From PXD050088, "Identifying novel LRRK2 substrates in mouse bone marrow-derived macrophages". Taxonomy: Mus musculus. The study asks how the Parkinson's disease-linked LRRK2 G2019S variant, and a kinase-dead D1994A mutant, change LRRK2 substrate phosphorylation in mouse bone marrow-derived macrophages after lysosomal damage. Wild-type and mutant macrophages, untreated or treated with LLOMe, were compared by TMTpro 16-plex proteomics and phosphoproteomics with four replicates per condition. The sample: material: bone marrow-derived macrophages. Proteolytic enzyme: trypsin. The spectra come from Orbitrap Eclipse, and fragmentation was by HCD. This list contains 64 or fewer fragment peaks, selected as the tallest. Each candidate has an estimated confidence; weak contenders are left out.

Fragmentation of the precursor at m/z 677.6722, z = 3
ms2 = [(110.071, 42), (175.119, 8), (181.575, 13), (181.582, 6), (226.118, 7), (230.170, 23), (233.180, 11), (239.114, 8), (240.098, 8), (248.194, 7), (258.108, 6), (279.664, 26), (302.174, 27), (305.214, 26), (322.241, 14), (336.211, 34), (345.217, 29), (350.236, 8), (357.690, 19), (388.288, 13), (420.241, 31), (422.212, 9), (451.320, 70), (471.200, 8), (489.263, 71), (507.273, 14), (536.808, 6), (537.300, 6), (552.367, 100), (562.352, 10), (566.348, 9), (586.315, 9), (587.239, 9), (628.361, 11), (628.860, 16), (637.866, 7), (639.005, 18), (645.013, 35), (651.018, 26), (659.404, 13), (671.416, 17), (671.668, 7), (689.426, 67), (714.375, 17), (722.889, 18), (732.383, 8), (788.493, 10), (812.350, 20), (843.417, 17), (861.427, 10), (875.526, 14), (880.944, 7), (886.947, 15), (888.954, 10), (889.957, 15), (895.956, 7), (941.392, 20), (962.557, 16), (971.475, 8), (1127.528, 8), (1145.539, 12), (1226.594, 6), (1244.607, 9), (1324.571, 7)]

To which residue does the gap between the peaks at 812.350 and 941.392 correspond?
Delta = 129.042; match: glutamate (E) (residue mass 129.043).

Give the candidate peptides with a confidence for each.
(+304.21)-DS(+79.97)PQEQSSVHTK(+304.21), probability 99%

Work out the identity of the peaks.
451.320: y1, 552.367: y2, 689.426: y3, 345.217: y3++, 788.493: y4, 875.526: y5, 962.557: y6, 722.889: y10++, 420.241: b1, 587.239: b2, 812.350: b4, 941.392: b5, 671.416: y3-H2O, 336.211: y3-H2O++, 536.808: y7-H2O++, 537.300: y7-NH3++, 489.263: b2-H3PO4, 586.315: b3-H3PO4, 714.375: b4-H3PO4, 843.417: b5-H3PO4, 971.475: b6-H3PO4, 1145.539: b8-H3PO4, 1244.607: b9-H3PO4, 1324.571: b9-H2O, 645.013: precursor-H3PO4+++, 671.668: precursor-H2O+++, 226.118: internal PQ, 239.114: internal HT, 240.098: internal QE-H2O, 258.108: internal QE, 110.071: Imm-H, 305.214: cleaved tag

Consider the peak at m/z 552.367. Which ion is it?
m/z 552.367, ion y2, the last 2 residues (TK), charge 1+.

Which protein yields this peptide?
Isoform 33-A of Myeloid cell surface antigen CD33 (Cd33, Q63994-2), residues 307 to 318.

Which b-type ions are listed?
b1, b2, b4 and b5.